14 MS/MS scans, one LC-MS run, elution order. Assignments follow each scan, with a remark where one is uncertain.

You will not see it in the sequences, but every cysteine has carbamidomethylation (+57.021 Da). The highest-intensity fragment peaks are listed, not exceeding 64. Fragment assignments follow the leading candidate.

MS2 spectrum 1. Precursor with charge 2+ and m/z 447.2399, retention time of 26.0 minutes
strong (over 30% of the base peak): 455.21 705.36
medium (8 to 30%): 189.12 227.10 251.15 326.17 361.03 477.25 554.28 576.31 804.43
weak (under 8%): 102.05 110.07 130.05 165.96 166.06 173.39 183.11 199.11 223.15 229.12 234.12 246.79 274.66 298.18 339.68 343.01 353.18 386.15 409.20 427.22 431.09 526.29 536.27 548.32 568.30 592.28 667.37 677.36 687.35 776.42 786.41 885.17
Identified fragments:
y2: 189.12
b2: 251.15
b4: 477.25
b5: 576.31
b6: 705.36
b6^2+: 353.18
b7: 804.43
b6-H2O: 687.35
b7-H2O: 786.41
a2: 223.15
a5: 548.32
a6: 677.36
a7: 776.42
internal-PE-CO: 199.11
internal-PE: 227.10
internal-EV: 229.12
internal-PEV: 326.17
internal-PEVE: 455.21
internal-PEVEV: 554.28
Imm-E: 102.05
Imm-H: 110.07
Candidate: LHPEVEVA [0.98]

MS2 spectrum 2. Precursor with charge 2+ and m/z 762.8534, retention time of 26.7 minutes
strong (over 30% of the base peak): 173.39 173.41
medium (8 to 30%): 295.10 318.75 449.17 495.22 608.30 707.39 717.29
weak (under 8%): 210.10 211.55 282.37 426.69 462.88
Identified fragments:
y2: 295.10
y4: 449.17
y7: 717.29
b4: 495.22
b5: 608.30
b6: 707.39
Candidate: EHEVIVTPGNPGM(+15.99)E [0.55]; else EHEVIVTPGNP(+15.99)GME [0.30]
Localization is not certain.

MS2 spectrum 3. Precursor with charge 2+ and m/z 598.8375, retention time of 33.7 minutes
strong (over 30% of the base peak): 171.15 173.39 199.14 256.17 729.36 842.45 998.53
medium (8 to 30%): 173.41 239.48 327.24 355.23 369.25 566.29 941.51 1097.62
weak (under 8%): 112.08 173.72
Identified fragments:
y6: 566.29
y7: 729.36
y8: 842.45
y9: 941.51
y10: 998.53
b2: 199.14
b3: 256.17
b4: 355.23
a2: 171.15
a4: 327.24
internal-VGVI: 369.25
Candidate: VVGVIYGGSFAK [0.90]

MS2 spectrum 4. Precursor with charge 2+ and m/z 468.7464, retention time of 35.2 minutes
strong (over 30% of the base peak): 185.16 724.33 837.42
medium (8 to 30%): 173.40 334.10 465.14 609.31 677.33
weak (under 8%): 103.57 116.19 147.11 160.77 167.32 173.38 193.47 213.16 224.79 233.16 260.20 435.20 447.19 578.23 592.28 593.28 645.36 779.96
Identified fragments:
y1: 147.11
y2: 260.20
y4: 609.31
y5: 724.33
y6: 837.42
b2: 213.16
y4-NH3: 592.28
a2: 185.16
internal-DW(+31.99): 334.10
internal-IDW(+31.99): 447.19
internal-DW(+31.99)M: 465.14
internal-IDW(+31.99)M: 578.23
Candidate: VIDW(+31.99)MIK [0.65]; else VIDWM(+31.99)IK [0.25]
Localization is not certain.

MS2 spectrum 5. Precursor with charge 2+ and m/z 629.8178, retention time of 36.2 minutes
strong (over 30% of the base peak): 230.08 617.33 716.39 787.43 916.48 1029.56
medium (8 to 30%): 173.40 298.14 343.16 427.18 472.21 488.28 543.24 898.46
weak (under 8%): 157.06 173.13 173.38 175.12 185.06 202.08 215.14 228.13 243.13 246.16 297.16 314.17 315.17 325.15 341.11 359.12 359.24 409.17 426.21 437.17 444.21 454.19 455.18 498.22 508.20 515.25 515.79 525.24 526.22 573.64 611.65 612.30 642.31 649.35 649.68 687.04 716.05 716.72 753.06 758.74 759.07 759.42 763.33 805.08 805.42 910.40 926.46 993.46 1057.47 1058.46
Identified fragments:
y1: 175.12
y2: 246.16
y3: 359.24
y4: 488.28
y5: 617.33
y6: 716.39
y7: 787.43
y8: 916.48
y9: 1029.56
b2: 230.08
b3: 343.16
b4: 472.21
b5: 543.24
b6: 642.31
y8-H2O: 898.46
b3-H2O: 325.15
b4-H2O: 454.19
b4-NH3: 455.18
b5-NH3: 526.22
a2: 202.08
a3: 315.17
a4: 444.21
internal-LE-CO: 215.14
internal-LE: 243.13
internal-LEA: 314.17
Candidate: NN(+0.98)LEAVEEIAR [0.80]; else N(+0.98)NLEAVEEIAR [0.15]
Localization is not certain.

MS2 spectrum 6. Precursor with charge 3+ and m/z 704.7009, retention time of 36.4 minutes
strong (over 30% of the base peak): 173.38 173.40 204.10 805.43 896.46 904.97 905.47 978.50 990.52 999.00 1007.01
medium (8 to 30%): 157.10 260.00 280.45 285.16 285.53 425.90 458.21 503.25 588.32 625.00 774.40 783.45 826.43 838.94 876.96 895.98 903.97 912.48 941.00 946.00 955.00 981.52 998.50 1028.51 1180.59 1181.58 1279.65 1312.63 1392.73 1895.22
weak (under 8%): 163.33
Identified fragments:
y2: 204.10
y5: 503.25
y10: 1028.51
y12: 1312.63
y17^2+: 904.97
y18^2+: 978.50
y19^2+: 1007.01
b2: 157.10
b6: 588.32
b15^2+: 805.43
b18^2+: 955.00
b19^2+: 990.52
y17-NH3^2+: 896.46
y19-NH3^2+: 998.50
b5-NH3: 458.21
b8-NH3: 783.45
b17-NH3^2+: 895.98
b18-H2O^2+: 946.00
b19-H2O^2+: 981.52
internal-GNI: 285.16
y17^2+ isotope: 905.47
y19-NH3^2+ isotope: 999.00
Candidate: VGFGNIIVFHKPANDPTTAN [0.90]

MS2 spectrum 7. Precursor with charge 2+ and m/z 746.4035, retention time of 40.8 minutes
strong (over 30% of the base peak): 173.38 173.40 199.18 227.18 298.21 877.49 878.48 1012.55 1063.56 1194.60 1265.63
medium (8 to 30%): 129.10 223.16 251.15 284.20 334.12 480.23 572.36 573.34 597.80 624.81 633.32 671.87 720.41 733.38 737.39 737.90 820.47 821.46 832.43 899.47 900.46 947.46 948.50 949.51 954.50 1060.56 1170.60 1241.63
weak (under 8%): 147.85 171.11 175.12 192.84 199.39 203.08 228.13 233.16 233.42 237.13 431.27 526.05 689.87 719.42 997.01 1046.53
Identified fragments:
y1: 175.12
y5: 573.34
y6: 720.41
y7: 821.46
y8: 878.48
y9: 949.51
y10: 1063.56
y11: 1194.60
y11^2+: 597.80
y12: 1265.63
y12^2+: 633.32
y13^2+: 689.87
b2: 227.18
b3: 298.21
y10-NH3: 1046.53
y12-NH3^2+: 624.81
a2: 199.18
prec-NH3^2+: 737.90
internal-AM: 203.08
Candidate: IIAMNAGTFGN(+0.98)IIR [0.90]

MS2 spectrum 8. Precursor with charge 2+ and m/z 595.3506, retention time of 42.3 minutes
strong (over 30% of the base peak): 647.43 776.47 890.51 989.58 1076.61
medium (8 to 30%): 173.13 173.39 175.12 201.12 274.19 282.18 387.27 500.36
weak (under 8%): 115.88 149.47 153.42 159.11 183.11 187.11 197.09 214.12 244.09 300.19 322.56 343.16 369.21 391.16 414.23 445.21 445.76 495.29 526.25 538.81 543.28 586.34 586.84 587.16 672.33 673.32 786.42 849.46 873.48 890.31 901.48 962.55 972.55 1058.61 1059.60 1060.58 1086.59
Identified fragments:
y1: 175.12
y2: 274.19
y3: 387.27
y4: 500.36
y5: 647.43
y6: 776.47
y7: 890.51
y7^2+: 445.76
y8: 989.58
y8^2+: 495.29
y9: 1076.61
y9^2+: 538.81
b2: 201.12
b3: 300.19
b4: 414.23
b5: 543.28
y7-NH3: 873.48
y8-NH3: 972.55
b2-H2O: 183.11
b3-H2O: 282.18
b5-NH3: 526.25
b6-H2O: 672.33
b6-NH3: 673.32
a2: 173.13
prec-H2O^2+: 586.34
prec-NH3^2+: 586.84
internal-SV-CO: 159.11
internal-SV: 187.11
internal-VN: 214.12
internal-NE: 244.09
internal-VNE: 343.16
internal-NEF: 391.16
Candidate: LSVNEFLLVR [0.99]

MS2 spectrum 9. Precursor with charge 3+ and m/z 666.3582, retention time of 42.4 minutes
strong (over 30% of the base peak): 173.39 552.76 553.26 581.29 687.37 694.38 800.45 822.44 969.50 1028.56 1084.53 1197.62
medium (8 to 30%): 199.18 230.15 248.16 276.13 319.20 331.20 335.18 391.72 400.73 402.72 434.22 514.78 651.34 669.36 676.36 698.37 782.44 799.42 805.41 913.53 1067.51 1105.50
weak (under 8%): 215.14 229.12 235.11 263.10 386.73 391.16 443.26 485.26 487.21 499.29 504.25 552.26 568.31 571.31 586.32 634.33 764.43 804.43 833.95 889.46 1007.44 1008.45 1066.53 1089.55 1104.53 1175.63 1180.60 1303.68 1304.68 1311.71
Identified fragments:
y2: 248.16
y3: 319.20
y4: 434.22
y5: 581.29
y6: 694.38
y7: 822.44
y8: 969.50
y8^2+: 485.26
y9: 1084.53
y10: 1197.62
y15^2+: 833.95
b2: 230.15
b3: 331.20
b5: 499.29
b6: 586.32
b7: 687.37
b8: 800.45
b8^2+: 400.73
b9: 913.53
b10: 1028.56
b10^2+: 514.78
b11: 1175.63
b12: 1303.68
y7-NH3: 805.41
y7-H2O^2+: 402.72
y9-H2O: 1066.53
y9-NH3: 1067.51
b6-H2O: 568.31
b7-H2O: 669.36
b7-H2O^2+: 335.18
b8-H2O: 782.44
b8-H2O^2+: 391.72
internal-TL: 215.14
internal-LD: 229.12
internal-DF-CO: 235.11
internal-DF: 263.10
internal-FQ: 276.13
internal-DFQ: 391.16
internal-LDFQ: 504.25
b12 isotope: 1304.68
Candidate: TKTPASTLLDFQLFDATK [0.99]

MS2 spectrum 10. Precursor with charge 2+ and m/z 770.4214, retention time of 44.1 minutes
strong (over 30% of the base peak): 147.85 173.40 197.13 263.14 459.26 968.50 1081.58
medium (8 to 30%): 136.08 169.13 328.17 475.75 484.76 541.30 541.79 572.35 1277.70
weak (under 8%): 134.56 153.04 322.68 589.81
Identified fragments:
y2: 263.14
y4: 459.26
y5: 572.35
b10: 968.50
b10^2+: 484.76
b11: 1081.58
b11^2+: 541.30
b13: 1277.70
b10-H2O^2+: 475.75
internal-PV-CO: 169.13
internal-PV: 197.13
Candidate: HFGAIAQATALPVML [0.90]

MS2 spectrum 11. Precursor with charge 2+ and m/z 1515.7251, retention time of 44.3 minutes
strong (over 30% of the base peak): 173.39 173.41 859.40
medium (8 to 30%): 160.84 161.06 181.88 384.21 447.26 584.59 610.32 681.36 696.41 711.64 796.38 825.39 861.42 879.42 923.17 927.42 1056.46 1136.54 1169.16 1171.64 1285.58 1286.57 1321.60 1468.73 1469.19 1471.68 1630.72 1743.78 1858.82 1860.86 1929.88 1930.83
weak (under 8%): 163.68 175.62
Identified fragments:
y5: 447.26
y6: 610.32
y7: 681.36
y8: 796.38
y9: 927.42
y10: 1056.46
y12: 1285.58
y14: 1471.68
y17: 1743.78
y18: 1858.82
y19: 1929.88
b7: 696.41
b11: 1171.64
Candidate: GLALNLNLQYAN(+0.98)GNTSVTQEMDAYASAAK selected as M+1 [0.50]; else GLALNLNLQ(+0.98)YAN(+0.98)GNTSVTQEMDAYASAAK [0.30]
The extra dalton could be deamidation or an isotope peak.

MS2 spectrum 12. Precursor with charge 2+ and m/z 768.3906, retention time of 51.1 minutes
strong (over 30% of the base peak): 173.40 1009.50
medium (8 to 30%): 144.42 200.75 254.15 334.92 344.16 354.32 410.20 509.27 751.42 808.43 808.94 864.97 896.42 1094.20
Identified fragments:
y3: 344.16
y7: 896.42
y8: 1009.50
b4-H2O: 410.20
b5-H2O: 509.27
Candidate: EGLQVLEYFLSTH [0.90]

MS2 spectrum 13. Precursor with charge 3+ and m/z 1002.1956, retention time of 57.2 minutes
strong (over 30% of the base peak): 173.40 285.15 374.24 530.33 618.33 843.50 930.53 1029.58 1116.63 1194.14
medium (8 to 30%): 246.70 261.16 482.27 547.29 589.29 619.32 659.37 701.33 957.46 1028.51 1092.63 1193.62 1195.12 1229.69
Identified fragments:
y2: 261.16
y3: 374.24
y5: 530.33
y6: 659.37
y8: 843.50
y9: 930.53
y10: 1029.58
y11: 1116.63
y12: 1229.69
y22^2+: 1193.62
b3: 285.15
b5: 547.29
b6: 618.33
Candidate: GQVVYAPNLDQEFLAELSVSALEGVLNK selected as M+1 [0.90]

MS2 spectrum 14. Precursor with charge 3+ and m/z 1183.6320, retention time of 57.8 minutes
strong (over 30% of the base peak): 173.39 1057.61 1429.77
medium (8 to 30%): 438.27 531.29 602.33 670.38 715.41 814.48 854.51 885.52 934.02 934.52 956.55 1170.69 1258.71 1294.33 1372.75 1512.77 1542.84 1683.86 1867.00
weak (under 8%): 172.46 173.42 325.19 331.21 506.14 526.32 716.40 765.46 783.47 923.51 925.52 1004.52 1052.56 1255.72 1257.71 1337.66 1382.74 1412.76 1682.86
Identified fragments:
y3: 331.21
y5: 531.29
y6: 602.33
y7: 715.41
y8: 814.48
y9: 885.52
y10: 956.55
y11: 1057.61
y12: 1170.69
y13: 1257.71
y14: 1372.75
y15: 1429.77
y16: 1542.84
y19: 1867.00
y19^2+: 934.02
b5: 526.32
b7: 670.38
b8: 783.47
b9: 854.51
b14: 1382.74
b17: 1682.86
y15-NH3: 1412.76
b8-H2O: 765.46
b10-H2O: 923.51
b11-NH3: 1052.56
internal-PNL: 325.19
internal-PNLI: 438.27
y19^2+ isotope: 934.52
y13 isotope: 1258.71
b17 isotope: 1683.86
Candidate: VALEIGSIASQLAEQGN(+0.98)PNLIGDSITAAVLAEAGVR [0.65]; else VALEIGSIASQLAEQ(+0.98)GNPNLIGDSITAAVLAEAGVR [0.10]; else VALEIGSIASQ(+0.98)LAEQGNPNLIGDSITAAVLAEAGVR [0.10]

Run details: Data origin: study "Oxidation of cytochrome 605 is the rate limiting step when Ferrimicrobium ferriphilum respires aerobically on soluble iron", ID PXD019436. Sample organism: Ferrimicrobium acidiphilum DSM 19497. Recorded for this sample: run type: fraction series; strain: DSM 19497; material: cells; fraction: basic reverse phase fraction 03. The peptides come from proteins digested with trypsin. Instrument = Orbitrap Fusion; fragmentation = HCD.